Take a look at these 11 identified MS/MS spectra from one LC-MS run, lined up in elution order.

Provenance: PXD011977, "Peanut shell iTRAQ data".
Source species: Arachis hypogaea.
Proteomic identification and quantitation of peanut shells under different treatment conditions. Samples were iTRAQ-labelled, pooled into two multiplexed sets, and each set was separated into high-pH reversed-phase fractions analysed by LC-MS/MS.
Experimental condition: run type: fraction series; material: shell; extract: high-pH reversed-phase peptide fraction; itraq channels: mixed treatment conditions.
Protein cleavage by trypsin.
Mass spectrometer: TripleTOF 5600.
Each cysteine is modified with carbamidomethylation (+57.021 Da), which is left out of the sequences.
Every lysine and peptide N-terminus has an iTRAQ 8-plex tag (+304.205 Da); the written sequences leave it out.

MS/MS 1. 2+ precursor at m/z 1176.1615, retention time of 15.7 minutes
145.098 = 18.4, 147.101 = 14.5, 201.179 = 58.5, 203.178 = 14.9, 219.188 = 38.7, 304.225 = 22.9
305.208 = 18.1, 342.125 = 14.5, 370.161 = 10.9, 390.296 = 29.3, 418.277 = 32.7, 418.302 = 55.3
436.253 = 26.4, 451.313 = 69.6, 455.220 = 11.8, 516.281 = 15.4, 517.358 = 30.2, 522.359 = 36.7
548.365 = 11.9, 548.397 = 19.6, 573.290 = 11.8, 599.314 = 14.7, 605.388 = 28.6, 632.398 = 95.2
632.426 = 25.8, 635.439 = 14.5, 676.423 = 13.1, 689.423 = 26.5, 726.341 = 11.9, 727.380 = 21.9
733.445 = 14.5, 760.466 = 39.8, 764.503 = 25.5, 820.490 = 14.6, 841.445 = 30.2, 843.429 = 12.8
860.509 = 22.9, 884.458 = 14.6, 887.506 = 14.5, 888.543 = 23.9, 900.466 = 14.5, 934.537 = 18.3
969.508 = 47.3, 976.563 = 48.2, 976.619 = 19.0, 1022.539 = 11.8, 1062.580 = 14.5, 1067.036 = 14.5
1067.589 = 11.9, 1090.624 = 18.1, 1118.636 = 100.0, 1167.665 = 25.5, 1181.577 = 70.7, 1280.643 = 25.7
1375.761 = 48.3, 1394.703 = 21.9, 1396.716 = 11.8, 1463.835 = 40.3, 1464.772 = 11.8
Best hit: IVDGAQSSAAGNPDEIAK, 99%
Annotation: 451.31 -> y1, 522.36 -> y2, 635.44 -> y3, 976.56 -> y6, 1090.62 -> y7, 418.30 -> b1, 517.36 -> b2, 632.40 -> b3, 689.42 -> b4, 760.47 -> b5, 1062.58 -> b8, 390.30 -> a1, 455.22 -> internal-PDEI

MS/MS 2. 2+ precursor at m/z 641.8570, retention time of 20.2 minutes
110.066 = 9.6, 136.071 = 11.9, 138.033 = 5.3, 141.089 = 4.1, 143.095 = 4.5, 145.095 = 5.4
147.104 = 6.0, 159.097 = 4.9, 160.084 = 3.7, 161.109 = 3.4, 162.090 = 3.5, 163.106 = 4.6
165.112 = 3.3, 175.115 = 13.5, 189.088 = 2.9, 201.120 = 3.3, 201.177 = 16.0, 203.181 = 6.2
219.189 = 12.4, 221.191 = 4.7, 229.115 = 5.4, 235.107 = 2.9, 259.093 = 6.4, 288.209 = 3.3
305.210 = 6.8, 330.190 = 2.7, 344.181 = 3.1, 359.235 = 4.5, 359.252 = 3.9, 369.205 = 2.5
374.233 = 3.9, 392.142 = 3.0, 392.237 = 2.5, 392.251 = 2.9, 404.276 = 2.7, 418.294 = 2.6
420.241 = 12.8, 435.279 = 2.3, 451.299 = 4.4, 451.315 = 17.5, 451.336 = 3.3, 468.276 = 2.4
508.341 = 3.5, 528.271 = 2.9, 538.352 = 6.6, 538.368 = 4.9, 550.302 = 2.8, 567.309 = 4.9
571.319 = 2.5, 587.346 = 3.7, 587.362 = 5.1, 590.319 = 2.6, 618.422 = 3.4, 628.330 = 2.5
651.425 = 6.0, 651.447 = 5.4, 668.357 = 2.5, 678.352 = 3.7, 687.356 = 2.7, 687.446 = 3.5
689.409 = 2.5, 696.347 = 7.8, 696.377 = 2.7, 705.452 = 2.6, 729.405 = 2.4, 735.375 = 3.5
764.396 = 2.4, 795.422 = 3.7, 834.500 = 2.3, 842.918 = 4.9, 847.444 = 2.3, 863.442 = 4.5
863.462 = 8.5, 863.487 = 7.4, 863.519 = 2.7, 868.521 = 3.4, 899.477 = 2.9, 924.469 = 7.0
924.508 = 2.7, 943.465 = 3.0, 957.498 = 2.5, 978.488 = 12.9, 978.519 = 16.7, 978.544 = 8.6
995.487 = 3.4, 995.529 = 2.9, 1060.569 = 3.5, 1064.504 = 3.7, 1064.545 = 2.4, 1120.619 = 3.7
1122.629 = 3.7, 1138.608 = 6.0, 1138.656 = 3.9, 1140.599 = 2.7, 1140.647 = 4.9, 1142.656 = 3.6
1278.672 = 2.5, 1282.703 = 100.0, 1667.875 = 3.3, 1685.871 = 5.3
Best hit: DFEVEALR, 90%
Annotation: 359.24 -> y3, 587.35 -> y5, 863.46 -> y7, 420.24 -> b1, 567.31 -> b2, 696.35 -> b3, 795.42 -> b4, 924.47 -> b5, 995.49 -> b6, 678.35 -> b3-18, 392.25 -> a1, 668.36 -> a3, 1282.70 -> p, 305.21 -> cleaved tag

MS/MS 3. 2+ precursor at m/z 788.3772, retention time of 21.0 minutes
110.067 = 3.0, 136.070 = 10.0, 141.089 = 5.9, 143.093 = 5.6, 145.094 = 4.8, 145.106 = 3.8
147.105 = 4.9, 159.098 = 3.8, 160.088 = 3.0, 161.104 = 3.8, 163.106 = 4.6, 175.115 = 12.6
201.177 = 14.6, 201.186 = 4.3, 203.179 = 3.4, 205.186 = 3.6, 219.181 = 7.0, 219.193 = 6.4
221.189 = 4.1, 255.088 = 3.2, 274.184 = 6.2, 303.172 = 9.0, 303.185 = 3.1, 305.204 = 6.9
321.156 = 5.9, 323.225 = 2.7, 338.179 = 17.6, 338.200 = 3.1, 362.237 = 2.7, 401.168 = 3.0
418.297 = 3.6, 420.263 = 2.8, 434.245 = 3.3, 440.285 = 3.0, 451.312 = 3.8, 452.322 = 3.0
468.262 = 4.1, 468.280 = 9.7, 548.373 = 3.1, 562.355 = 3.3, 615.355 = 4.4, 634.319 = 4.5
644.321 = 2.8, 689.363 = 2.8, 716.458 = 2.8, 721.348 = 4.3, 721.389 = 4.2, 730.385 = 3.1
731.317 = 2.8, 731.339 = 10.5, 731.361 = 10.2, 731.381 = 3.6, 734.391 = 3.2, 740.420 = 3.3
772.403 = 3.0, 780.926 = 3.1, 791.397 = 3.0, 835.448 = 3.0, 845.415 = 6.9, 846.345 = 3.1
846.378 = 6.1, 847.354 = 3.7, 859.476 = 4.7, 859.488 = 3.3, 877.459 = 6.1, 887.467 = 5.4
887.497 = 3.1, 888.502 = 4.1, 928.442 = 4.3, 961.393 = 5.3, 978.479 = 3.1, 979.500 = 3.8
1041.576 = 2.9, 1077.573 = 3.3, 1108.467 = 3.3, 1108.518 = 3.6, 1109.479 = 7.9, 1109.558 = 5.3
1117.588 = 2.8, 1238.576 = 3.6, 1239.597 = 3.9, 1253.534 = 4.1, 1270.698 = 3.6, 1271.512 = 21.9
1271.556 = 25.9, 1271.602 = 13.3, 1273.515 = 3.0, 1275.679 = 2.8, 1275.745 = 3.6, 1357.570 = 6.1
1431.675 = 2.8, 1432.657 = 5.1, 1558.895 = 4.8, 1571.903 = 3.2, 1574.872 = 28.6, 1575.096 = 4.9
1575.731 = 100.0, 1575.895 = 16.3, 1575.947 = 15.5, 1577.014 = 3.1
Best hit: YFDDTYEYR, 90%
Annotation: 338.18 -> y2, 731.34 -> y5, 846.38 -> y6, 961.39 -> y7, 1108.47 -> y8, 468.28 -> b1, 615.36 -> b2, 730.39 -> b3, 845.42 -> b4, 1238.58 -> b7, 321.16 -> y2-17, 928.44 -> b5-18, 440.29 -> a1

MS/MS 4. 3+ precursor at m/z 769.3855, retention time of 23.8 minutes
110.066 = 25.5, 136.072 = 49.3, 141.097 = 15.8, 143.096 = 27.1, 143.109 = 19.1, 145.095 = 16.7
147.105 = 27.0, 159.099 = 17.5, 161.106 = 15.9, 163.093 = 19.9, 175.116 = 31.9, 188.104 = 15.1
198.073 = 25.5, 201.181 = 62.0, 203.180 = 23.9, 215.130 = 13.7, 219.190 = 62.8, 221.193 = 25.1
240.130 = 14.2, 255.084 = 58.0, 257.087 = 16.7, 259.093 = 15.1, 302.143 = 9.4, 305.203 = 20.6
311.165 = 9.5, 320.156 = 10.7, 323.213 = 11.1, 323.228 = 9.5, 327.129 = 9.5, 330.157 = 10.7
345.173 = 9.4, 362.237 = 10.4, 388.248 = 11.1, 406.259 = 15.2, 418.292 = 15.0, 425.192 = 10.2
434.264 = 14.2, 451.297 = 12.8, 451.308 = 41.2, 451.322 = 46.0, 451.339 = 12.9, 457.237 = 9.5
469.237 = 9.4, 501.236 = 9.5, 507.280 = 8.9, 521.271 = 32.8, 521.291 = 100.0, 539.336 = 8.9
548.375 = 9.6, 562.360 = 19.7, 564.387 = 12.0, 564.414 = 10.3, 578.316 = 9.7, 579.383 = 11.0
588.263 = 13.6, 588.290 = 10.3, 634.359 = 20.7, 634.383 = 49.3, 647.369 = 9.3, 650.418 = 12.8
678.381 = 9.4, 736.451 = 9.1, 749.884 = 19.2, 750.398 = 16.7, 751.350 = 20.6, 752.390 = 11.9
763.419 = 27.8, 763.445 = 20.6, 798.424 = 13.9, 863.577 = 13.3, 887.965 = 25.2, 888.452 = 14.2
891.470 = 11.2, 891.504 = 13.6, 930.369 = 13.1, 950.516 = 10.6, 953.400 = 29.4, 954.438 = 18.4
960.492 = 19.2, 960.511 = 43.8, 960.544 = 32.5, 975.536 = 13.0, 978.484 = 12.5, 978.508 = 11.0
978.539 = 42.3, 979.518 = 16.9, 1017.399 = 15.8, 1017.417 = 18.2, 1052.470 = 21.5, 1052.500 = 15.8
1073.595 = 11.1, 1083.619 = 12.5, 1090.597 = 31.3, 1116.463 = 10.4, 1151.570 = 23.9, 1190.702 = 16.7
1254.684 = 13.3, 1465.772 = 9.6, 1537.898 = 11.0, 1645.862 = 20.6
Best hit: TDIEQSIVVSDYSQM(+15.99)DR, 90%
Annotation: 175.12 -> y1, 930.37 -> y7, 1017.40 -> y8, 1116.46 -> y9, 406.26 -> b1, 521.29 -> b2, 634.36 -> b3, 763.42 -> b4, 891.47 -> b5, 978.51 -> b6, 953.40 -> y8-64, 1052.47 -> y9-64, 960.49 -> b6-18, 1073.60 -> b7-18, 950.52 -> a6

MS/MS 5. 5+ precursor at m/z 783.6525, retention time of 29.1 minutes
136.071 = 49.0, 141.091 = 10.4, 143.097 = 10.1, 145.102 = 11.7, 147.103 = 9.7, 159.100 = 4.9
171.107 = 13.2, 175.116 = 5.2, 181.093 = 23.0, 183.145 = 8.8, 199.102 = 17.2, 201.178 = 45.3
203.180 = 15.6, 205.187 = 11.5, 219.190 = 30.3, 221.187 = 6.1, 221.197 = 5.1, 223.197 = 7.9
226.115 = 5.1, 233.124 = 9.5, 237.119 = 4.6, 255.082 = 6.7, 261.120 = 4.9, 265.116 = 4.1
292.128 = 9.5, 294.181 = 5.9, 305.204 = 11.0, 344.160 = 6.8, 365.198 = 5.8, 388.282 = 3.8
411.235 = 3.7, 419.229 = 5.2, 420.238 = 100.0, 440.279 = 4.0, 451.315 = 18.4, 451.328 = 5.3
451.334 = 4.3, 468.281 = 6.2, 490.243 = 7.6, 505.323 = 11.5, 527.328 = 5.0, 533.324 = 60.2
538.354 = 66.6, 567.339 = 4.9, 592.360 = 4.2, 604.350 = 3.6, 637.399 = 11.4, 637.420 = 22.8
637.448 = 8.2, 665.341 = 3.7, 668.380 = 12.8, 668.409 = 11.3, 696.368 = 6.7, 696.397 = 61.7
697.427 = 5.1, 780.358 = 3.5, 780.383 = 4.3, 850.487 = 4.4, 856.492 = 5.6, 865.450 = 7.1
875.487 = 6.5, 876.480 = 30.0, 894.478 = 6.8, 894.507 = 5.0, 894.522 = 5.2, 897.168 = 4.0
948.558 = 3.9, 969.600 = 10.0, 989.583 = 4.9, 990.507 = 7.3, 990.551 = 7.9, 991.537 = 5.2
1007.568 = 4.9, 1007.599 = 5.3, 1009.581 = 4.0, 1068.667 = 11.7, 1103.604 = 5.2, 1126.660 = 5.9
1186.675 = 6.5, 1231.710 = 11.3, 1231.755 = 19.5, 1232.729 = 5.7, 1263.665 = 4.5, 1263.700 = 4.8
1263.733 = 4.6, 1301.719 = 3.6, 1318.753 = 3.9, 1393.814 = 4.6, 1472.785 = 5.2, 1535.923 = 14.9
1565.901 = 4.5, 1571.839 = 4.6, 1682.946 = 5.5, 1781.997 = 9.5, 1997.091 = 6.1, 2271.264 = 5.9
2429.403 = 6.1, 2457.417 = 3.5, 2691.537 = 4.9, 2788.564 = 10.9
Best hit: DLYPTLPLPQRPADDKPYVPTYQVSK, 99%
Annotation: 451.32 -> y1, 538.35 -> y2, 637.42 -> y3, 1126.66 -> y7, 420.24 -> b1, 533.32 -> b2, 696.40 -> b3, 894.48 -> b5, 1007.57 -> b6, 1997.09 -> b15, 2429.40 -> b16, 1263.70 -> b17^2, 897.17 -> b18^3, 2788.56 -> b19, 604.35 -> y8-18^2, 1682.95 -> y24-17^2, 876.48 -> b5-18, 875.49 -> b13-17^2, 990.51 -> b15-17^2, 505.32 -> a2, 668.38 -> a3, 265.12 -> internal-TY, 292.13 -> internal-YQ, 592.36 -> internal-PLPQR, 665.34 -> internal-PQRPAD

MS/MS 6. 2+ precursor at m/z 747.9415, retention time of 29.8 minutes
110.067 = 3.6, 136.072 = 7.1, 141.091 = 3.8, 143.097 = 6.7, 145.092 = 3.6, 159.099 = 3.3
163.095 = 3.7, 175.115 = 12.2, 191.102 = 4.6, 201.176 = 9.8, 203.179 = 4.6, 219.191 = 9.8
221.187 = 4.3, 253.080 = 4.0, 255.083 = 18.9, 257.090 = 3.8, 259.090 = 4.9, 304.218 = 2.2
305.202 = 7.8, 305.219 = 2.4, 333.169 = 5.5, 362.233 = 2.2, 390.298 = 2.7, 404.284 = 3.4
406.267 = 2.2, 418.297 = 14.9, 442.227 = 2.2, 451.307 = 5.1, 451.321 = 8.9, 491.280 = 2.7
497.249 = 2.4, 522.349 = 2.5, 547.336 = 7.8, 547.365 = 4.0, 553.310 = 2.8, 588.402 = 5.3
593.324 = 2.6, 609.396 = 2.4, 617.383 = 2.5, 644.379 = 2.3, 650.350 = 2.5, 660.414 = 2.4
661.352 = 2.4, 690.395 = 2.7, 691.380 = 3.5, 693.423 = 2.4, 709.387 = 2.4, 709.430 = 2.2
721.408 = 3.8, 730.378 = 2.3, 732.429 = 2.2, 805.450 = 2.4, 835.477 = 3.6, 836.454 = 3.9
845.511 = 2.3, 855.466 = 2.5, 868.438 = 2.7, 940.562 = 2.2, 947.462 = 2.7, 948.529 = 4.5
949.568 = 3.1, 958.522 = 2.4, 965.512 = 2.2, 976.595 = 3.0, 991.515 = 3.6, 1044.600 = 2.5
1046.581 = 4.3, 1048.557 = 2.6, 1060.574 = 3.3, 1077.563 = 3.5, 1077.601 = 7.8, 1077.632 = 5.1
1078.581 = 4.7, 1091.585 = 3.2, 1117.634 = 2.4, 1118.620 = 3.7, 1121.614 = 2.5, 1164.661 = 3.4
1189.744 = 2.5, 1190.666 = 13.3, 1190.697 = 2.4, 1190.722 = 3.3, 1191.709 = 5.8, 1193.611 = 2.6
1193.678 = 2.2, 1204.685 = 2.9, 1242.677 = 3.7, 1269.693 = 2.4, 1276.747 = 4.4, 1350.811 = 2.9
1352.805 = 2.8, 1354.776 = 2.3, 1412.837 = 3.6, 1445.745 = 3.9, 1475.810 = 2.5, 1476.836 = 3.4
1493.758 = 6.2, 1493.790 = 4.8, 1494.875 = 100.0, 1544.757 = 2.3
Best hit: IEINAGFSALR, 90%
Annotation: 650.35 -> y6, 721.41 -> y7, 948.53 -> y9, 1077.56 -> y10, 418.30 -> b1, 547.34 -> b2, 660.41 -> b3, 845.51 -> b5, 1118.62 -> b8-18, 390.30 -> a1

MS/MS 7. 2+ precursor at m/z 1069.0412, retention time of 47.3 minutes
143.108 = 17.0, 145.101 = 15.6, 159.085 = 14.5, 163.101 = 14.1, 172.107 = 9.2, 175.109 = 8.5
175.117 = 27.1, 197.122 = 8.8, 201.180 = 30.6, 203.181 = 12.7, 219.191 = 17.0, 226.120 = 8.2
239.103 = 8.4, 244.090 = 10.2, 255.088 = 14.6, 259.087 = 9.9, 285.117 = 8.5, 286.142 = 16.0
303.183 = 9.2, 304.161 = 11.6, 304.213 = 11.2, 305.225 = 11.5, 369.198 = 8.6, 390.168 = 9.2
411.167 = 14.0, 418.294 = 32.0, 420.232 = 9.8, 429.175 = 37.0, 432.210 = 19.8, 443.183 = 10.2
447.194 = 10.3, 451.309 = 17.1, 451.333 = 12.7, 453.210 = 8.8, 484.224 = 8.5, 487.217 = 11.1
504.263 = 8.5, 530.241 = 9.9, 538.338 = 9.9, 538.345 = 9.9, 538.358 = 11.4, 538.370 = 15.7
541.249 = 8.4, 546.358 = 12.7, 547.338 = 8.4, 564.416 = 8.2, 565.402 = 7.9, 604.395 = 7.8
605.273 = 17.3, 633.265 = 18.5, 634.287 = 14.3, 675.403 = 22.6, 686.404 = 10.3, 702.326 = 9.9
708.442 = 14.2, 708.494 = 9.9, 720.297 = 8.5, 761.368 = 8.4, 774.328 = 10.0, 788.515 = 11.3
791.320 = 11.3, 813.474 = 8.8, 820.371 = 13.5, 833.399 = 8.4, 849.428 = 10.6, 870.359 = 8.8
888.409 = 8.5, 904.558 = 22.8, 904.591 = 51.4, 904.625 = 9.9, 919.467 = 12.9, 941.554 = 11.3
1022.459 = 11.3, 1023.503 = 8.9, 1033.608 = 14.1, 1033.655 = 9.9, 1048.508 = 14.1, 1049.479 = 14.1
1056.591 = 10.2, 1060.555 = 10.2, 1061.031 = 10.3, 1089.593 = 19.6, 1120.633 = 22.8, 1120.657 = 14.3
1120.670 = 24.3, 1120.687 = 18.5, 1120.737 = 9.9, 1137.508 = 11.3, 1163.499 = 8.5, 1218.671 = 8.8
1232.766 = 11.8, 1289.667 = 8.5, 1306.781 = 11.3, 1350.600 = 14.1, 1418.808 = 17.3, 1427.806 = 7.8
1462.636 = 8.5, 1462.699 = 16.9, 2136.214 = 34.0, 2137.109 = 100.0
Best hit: LQEIWDEVGESDEQR, 90%
Annotation: 175.12 -> y1, 303.18 -> y2, 634.29 -> y5, 1163.50 -> y10, 1462.64 -> y12, 418.29 -> b1, 546.36 -> b2, 675.40 -> b3, 1089.59 -> b6

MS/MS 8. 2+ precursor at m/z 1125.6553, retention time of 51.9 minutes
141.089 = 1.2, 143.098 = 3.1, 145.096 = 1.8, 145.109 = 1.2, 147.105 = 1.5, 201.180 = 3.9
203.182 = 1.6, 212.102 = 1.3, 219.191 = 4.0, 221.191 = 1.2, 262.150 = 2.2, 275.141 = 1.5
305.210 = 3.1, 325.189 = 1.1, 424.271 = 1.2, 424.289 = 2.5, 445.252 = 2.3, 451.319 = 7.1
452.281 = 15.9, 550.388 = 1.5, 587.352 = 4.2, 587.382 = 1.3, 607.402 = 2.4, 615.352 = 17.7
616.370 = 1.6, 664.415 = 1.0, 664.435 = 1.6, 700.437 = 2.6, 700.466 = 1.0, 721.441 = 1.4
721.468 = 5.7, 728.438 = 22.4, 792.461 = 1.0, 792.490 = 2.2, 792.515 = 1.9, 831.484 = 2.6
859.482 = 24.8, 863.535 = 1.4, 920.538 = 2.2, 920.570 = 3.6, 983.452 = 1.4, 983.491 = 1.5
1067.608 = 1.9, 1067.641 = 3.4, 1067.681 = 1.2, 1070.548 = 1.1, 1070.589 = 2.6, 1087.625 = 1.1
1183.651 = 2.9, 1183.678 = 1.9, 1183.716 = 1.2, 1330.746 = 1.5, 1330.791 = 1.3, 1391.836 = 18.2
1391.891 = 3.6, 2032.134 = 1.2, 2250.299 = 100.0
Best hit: FYIMPNIFGAAGGGVK, 99%
Annotation: 451.32 -> y1, 550.39 -> y2, 607.40 -> y3, 664.44 -> y4, 721.44 -> y5, 792.49 -> y6, 863.54 -> y7, 920.54 -> y8, 1067.61 -> y9, 452.28 -> b1, 615.35 -> b2, 728.44 -> b3, 859.48 -> b4, 1070.55 -> b6, 1183.65 -> b7, 424.29 -> a1, 587.35 -> a2, 700.44 -> a3, 325.19 -> internal-PNI

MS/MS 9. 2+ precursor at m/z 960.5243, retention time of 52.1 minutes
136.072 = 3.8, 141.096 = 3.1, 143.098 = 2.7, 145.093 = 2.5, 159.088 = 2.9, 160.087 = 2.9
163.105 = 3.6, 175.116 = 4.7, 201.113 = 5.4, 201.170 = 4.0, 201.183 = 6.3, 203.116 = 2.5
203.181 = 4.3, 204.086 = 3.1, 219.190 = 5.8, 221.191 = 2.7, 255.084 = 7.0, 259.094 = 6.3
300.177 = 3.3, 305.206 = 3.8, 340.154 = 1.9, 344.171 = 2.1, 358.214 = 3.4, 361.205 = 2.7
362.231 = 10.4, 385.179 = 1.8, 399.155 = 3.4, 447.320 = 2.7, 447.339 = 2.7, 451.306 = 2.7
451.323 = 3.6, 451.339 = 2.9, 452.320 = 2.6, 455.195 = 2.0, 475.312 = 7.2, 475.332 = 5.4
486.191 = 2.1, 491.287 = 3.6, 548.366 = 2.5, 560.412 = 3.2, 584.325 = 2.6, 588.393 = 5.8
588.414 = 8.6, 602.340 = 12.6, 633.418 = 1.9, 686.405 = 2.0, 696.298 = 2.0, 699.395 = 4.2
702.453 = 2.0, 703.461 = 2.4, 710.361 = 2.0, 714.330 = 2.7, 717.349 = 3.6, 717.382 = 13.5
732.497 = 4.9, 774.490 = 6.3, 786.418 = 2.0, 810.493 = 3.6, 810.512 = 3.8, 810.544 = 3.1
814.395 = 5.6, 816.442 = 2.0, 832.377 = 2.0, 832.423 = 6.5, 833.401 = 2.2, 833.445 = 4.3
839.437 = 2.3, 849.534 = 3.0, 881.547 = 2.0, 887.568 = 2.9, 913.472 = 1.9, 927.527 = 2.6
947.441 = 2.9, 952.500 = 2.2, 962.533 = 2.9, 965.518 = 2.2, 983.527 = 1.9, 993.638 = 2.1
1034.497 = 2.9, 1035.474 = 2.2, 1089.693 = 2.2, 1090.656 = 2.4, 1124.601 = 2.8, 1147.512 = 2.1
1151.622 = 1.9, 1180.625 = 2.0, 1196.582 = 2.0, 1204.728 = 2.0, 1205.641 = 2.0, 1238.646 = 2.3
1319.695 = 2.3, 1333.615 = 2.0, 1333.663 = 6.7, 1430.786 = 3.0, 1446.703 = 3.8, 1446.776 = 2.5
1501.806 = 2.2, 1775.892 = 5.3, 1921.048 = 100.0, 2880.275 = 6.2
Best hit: GLLWLSDNDQLWR, 99%
Annotation: 175.12 -> y1, 361.21 -> y2, 602.34 -> y4, 362.23 -> b1, 475.31 -> b2, 588.39 -> b3, 774.49 -> b4, 887.57 -> b5, 1446.78 -> b10, 344.17 -> y2-17, 814.40 -> y6-17, 447.32 -> a2, 560.41 -> a3

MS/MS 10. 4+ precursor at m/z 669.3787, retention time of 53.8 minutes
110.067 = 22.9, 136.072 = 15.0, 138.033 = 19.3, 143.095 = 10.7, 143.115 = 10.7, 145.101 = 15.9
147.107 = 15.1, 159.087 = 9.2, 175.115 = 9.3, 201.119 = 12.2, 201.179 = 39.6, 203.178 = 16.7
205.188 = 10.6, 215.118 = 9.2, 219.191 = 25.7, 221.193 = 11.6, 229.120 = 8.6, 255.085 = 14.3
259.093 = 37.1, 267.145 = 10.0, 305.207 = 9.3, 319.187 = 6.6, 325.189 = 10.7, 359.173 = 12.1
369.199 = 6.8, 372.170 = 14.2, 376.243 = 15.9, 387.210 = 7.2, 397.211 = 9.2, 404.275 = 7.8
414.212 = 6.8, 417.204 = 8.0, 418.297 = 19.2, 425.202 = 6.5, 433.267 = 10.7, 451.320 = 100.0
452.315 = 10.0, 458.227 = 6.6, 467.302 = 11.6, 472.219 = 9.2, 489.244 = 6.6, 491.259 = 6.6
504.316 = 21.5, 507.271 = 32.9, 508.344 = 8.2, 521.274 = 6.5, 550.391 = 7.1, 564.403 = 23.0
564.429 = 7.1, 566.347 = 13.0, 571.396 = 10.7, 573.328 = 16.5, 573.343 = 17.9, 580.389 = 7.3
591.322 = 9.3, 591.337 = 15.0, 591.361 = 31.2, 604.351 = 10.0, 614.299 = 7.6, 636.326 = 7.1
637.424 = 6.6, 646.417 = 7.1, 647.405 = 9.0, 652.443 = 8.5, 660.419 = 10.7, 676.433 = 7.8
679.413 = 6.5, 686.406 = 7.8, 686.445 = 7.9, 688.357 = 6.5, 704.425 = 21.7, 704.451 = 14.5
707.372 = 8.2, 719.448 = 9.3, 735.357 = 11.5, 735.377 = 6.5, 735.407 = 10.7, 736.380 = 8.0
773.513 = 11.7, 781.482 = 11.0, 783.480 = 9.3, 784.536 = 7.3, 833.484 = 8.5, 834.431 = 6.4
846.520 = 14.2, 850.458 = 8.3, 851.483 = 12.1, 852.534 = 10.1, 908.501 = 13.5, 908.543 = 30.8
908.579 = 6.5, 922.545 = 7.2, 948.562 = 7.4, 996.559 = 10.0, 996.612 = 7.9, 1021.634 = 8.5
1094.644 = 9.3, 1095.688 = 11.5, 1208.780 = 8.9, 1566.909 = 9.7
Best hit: AGASLFGIADLNMLSEESLK, 99%
Annotation: 451.32 -> y1, 564.40 -> y2, 996.56 -> y6, 376.24 -> b1, 433.27 -> b2, 504.32 -> b3, 591.34 -> b4, 704.43 -> b5, 851.48 -> b6, 908.50 -> b7, 573.33 -> b4-18, 686.41 -> b5-18, 833.48 -> b6-18, 676.43 -> a5, 359.17 -> internal-LNM

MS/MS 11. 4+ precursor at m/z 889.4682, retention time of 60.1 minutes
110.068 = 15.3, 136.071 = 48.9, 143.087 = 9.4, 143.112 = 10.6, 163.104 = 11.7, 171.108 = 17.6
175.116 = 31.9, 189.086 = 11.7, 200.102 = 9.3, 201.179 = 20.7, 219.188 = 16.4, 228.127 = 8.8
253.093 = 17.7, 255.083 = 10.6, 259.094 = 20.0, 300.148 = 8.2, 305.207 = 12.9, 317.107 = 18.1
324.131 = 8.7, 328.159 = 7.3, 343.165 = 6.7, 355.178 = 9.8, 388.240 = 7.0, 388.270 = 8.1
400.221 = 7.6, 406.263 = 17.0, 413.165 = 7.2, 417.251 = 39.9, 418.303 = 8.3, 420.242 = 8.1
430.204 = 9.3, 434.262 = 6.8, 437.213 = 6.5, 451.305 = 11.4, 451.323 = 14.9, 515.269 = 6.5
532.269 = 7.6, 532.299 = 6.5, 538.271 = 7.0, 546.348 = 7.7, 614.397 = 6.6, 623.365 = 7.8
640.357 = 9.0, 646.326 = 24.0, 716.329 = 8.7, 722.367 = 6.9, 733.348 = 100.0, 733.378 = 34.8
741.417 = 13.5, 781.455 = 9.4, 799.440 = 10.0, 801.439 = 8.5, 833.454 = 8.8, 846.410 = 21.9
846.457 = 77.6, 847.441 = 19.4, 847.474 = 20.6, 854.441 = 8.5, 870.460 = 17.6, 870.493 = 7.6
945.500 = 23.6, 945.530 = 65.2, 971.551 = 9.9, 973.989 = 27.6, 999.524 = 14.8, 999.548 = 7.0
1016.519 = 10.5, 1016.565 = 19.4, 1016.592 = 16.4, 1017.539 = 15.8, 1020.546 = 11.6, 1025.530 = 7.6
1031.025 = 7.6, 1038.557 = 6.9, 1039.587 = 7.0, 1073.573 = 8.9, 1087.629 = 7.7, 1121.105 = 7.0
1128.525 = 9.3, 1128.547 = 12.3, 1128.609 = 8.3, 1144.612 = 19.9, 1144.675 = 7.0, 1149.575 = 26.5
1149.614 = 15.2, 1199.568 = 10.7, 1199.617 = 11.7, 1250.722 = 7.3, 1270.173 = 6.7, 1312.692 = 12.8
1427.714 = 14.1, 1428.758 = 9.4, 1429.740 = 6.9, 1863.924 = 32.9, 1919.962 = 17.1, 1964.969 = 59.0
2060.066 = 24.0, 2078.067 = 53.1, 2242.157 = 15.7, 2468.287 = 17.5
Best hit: TFSTEEEALDLAHDTIYGLGAAVISNDLER, 99%
Annotation: 175.12 -> y1, 417.25 -> y3, 532.27 -> y4, 646.33 -> y5, 733.35 -> y6, 945.50 -> y8, 1016.52 -> y9, 1144.61 -> y11, 846.46 -> y16^2, 406.26 -> b1, 640.36 -> b3, 741.42 -> b4, 870.46 -> b5, 1128.55 -> b7, 1199.57 -> b8, 1312.69 -> b9, 1427.71 -> b10, 1863.92 -> b14, 1964.97 -> b15, 2078.07 -> b16, 1149.58 -> b18^2, 400.22 -> y3-17, 716.33 -> y6-17, 999.52 -> y9-17, 1270.17 -> y24-17^2, 973.99 -> b15-18^2, 2060.07 -> b16-18, 324.13 -> internal-AHD, 343.17 -> internal-NDL